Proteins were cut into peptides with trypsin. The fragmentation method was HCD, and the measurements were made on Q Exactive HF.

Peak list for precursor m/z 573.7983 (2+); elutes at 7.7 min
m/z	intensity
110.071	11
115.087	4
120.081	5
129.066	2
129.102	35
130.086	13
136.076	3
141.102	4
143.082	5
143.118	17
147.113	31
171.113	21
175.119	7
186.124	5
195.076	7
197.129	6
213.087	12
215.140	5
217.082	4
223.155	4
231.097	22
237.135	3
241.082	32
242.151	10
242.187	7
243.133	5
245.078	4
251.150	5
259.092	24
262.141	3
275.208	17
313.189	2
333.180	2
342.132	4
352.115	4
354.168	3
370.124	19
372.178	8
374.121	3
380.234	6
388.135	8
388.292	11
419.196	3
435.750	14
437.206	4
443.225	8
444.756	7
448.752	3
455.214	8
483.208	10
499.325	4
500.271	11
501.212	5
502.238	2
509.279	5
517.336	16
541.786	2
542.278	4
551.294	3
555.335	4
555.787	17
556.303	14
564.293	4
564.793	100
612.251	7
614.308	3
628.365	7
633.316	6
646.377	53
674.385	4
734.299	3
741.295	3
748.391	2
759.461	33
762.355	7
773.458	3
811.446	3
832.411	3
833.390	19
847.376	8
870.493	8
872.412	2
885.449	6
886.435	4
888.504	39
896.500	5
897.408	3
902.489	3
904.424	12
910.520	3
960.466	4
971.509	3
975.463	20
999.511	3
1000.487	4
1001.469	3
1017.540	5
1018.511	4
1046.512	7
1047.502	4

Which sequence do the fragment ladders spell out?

With m/z 573.7983 and charge 2+, the precursor has a neutral mass of 1145.582 Da.

The y ions, taken from the C-terminus, build up from water plus a proton (19.018):
y1 147.113: +128.095 = K
y2 275.208: +128.095 = K
y3 388.292: +113.084 = L/I
y4 517.336: +129.044 = E
y5 646.377: +129.041 = E
y6 759.461: +113.084 = L/I
y7 888.504: +129.043 = E
y8 1017.540: +129.036 = E
Remaining mass between the last y ion and MH+: 129.05 = E

Here is the b series, read from the N-terminus and starting from a proton (1.007):
b2 259.092: +258.085 = tentatively E + E
b3 388.135: +129.043 = E
b 1000.487: +612.352 = residues not identified by this step
Step from the last b ion to MH+ less water: 128.09 = K

Assigned peptide EEEIEEIKK, theoretical mass 1145.582 Da. The mass differences alone cannot distinguish L from I.

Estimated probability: 99%
Assigned peaks:
- 564.793: precursor-H2O²⁺
- 646.377: y5
- 888.504: y7
- 129.102: y1-H2O
- 759.461: y6
- 241.082: b2-H2O
- 147.113: y1
- 259.092: b2
- 231.097: a2
- 370.124: b3-H2O
- 275.208: y2
- 517.336: y4
- 435.750: y7-H2O²⁺
- 130.086: y1-NH3
- 500.271: y8-H2O²⁺
- 388.292: y3
- 483.208: b4-H2O
- 388.135: b3
- 372.178: int EEI
- 870.493: y7-H2O
- 628.365: y5-H2O
- 444.756: y7²⁺
- 242.187: int IK
- 612.251: b5-H2O
- 380.234: y6²⁺
- 243.133: int EI
- 509.279: y8²⁺
- 215.140: int EI-CO
- 1017.540: y8
- 1000.487: b8
- 499.325: y4-H2O
- 354.168: int EEI-H2O
- 741.295: b6-H2O
Probable second peptide in the scan: VAAAAEEEVEK/2 at m/z 573.29, with b2 171.113, b3 242.151, b4 313.189, y6 762.355, y7 833.390, y8 904.424, y9 975.463